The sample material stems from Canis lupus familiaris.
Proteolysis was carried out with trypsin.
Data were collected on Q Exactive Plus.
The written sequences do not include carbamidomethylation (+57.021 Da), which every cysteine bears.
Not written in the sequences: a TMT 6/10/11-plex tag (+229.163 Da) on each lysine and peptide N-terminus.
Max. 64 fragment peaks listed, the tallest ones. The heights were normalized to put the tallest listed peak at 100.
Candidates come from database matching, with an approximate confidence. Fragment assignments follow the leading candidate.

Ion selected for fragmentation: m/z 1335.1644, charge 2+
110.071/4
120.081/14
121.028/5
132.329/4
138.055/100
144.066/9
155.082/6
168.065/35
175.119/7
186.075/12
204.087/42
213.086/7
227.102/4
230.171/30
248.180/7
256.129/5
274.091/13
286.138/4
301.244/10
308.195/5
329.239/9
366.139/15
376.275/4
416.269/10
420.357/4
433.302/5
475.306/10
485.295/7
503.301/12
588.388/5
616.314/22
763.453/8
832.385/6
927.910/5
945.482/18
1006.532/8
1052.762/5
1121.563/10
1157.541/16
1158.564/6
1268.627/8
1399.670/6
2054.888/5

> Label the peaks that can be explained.
mz,ion
175.119,y1+ +R
616.314,y5+
832.385,y7+ +SE
945.482,y8+ +I
1157.541,y10+ +PD
329.239,b1+ +V
416.269,b2+ +S
503.301,b3+ +S
763.453,b5+ +IF
1006.532,b7+ +QD
1121.563,b8+ +D
1268.627,b9+ +F
1399.670,b10+ +M
485.295,b3-H2O+
301.244,a1+
475.306,a3+
256.129,int PGT
120.081,immonium F
230.171,whole tag

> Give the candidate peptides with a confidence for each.
VSSIFQDDFMIPDISEPGTWR (very high, 99%)

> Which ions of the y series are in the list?
y1, y5, y7, y8 and y10.